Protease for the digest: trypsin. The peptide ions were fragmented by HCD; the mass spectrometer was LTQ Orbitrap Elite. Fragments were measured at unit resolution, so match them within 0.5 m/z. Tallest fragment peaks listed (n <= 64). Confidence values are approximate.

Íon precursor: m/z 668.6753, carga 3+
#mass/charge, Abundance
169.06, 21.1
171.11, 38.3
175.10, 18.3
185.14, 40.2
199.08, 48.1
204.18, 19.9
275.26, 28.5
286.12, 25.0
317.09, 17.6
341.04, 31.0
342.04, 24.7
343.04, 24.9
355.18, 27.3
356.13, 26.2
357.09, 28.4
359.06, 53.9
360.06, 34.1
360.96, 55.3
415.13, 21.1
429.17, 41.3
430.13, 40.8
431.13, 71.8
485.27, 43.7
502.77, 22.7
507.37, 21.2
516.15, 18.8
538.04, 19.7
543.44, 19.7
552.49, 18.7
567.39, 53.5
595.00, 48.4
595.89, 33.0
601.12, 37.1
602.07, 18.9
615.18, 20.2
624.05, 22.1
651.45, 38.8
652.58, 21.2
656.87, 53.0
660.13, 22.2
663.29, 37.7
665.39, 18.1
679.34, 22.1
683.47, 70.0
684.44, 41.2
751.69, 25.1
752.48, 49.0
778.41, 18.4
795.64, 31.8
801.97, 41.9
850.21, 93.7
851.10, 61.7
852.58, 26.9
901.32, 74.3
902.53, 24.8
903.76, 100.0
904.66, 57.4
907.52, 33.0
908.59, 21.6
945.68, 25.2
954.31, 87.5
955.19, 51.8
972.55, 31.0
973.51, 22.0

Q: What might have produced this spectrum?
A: PTTDTWTTKASMPTPIAGK, probability 99%

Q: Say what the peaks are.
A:
- 204.18: y2
- 275.26: y3
- 485.27: y5
- 683.47: y7
- 972.55: y10
- 601.12: y12^2
- 795.64: y15^2
- 903.76: y17^2
- 954.31: y18^2
- 199.08: b2
- 415.13: b4
- 516.15: b5
- 552.49: b10^2
- 665.39: y7-18
- 543.44: b10-18^2
- 171.11: a2
- 901.32: y9 or b17^2
- 684.44: y7 M+1
- 973.51: y10 M+1